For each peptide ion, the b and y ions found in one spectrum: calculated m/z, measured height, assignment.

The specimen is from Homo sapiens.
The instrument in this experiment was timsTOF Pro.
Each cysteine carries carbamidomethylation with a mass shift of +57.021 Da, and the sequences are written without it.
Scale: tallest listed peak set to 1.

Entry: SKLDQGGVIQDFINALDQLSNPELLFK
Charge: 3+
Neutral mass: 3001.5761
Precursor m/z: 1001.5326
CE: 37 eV
ProductMz, Int., label
294.181, 0.542, y2
407.265, 0.517, y3
444.245, 0.345, b4
513.783, 0.193, b10++
520.349, 0.287, y4
530.805, 0.127, y9++
571.296, 0.456, b11++
572.304, 0.262, b5
594.835, 0.425, y10++
629.325, 0.166, b6
644.830, 1.000, b12++
649.392, 0.199, y5
652.348, 0.243, y11++
686.347, 0.227, b7
701.372, 0.851, b13++
708.890, 0.180, y12++
744.409, 0.191, y13++
746.445, 0.649, y6
758.394, 0.464, b14++
785.415, 0.221, b8
793.912, 0.580, b15++
801.430, 0.453, y14++
850.454, 0.536, b16++
857.972, 0.182, y15++
860.488, 0.505, y7
898.499, 0.315, b9
907.968, 0.580, b17++
931.507, 0.166, y16++
947.520, 0.445, y8
971.997, 0.365, b18++
989.020, 0.265, y17++
1026.558, 0.094, b10
1028.539, 0.279, b19++
1053.049, 0.229, y18++
1060.604, 0.475, y9
1072.055, 0.146, b20++
1129.077, 0.290, b21++
1141.585, 0.174, b11
1188.662, 0.224, y10
1242.124, 0.102, b23++
1288.653, 0.097, b12
1298.666, 0.257, b24++
1303.689, 0.268, y11
1337.690, 0.268, y24++
1355.208, 0.110, b25++
1401.737, 0.080, b13
1416.773, 0.097, y12
1487.810, 0.174, y13
1515.780, 0.135, b14
1586.817, 0.083, b15
1601.853, 0.028, y14
$$$$

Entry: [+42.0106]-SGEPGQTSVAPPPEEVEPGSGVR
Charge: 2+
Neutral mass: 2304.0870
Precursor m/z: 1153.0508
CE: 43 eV
ProductMz, Int., label
418.241, 1.000, y4
572.315, 0.570, y6
598.247, 0.671, b6
699.294, 0.279, b7
701.358, 0.310, y7
800.426, 0.260, y8
956.432, 0.437, b10
1150.537, 0.342, b12
1155.564, 0.348, y11
1247.590, 0.399, b13
1252.617, 0.646, y12
1349.670, 0.348, y13
$$$$

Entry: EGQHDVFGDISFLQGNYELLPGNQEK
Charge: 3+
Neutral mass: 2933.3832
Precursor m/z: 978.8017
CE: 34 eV
ProductMz, Int., label
404.214, 0.531, y3
493.204, 0.469, b9++
575.278, 0.544, y5
593.262, 0.463, b11++
666.796, 0.571, b12++
672.331, 0.898, y6
723.338, 0.068, b13++
745.368, 0.395, y13++
785.415, 0.279, y7
787.368, 1.000, b14++
813.353, 0.728, b7
815.878, 0.633, b15++
872.900, 0.673, b16++
898.499, 0.156, y8
954.432, 0.626, b17++
1018.953, 0.422, b18++
1027.542, 0.272, y9
1075.495, 0.585, b19++
1132.037, 0.449, b20++
1185.517, 0.259, b11
1361.670, 0.408, y12
1445.670, 0.388, b13
$$$$

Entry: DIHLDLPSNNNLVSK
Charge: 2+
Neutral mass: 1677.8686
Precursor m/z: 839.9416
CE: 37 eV
ProductMz, Int., label
234.145, 0.665, y2
333.213, 1.000, y3
366.177, 0.937, b3
446.297, 0.539, y4
479.261, 0.699, b4
560.340, 0.615, y5
594.288, 0.482, b5
707.372, 0.510, b6
891.457, 0.364, b8
972.511, 0.070, y9
1085.595, 0.287, y10
1119.543, 0.413, b10
1200.622, 0.713, y11
$$$$

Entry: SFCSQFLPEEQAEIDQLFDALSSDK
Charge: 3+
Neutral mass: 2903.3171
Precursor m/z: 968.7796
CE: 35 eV
ProductMz, Int., label
349.172, 0.346, y3
395.138, 0.364, b3
436.204, 0.833, y4
482.170, 0.574, b4
610.229, 0.512, b5
619.799, 0.056, y11++
620.325, 0.432, y6
676.341, 0.340, y12++
735.352, 0.543, y7
757.297, 0.629, b6
776.380, 0.667, y14++
840.410, 0.469, y15++
870.381, 0.161, b7
882.420, 0.500, y8
969.452, 1.000, y17++
995.504, 0.463, y9
1017.979, 0.543, y18++
1074.521, 0.389, y19++
1096.477, 0.302, b9
1123.563, 0.290, y10
1148.055, 0.395, y20++
1238.590, 0.636, y11
1255.600, 0.222, y22++
1424.615, 0.741, b12
$$$$

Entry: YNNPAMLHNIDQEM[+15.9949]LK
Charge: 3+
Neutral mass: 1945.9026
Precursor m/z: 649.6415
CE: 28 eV
ProductMz, Int., label
260.197, 0.769, y2
278.114, 0.400, b2
392.156, 0.305, b3
503.747, 0.589, y8++
536.275, 0.469, y4
560.246, 0.258, b5
572.277, 0.547, y9++
628.819, 0.400, y10++
664.333, 0.232, y5
729.858, 0.469, y12++
778.384, 0.437, y13++
779.360, 0.437, y6
835.405, 0.379, y14++
892.427, 1.000, y15++
892.444, 0.384, y7
1006.487, 0.453, y8
$$$$

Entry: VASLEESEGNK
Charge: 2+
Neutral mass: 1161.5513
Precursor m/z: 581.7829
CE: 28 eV
ProductMz, Int., label
258.145, 0.245, b3
261.156, 0.218, y2
318.177, 0.203, y3
371.229, 0.146, b4
447.220, 0.103, y4
500.271, 0.129, b5
534.252, 0.070, y5
629.314, 0.110, b6
663.294, 0.477, y6
716.346, 0.013, b7
792.337, 1.000, y7
845.389, 0.161, b8
902.410, 0.081, b9
905.421, 0.144, y8
992.453, 0.260, y9
1063.490, 0.091, y10
$$$$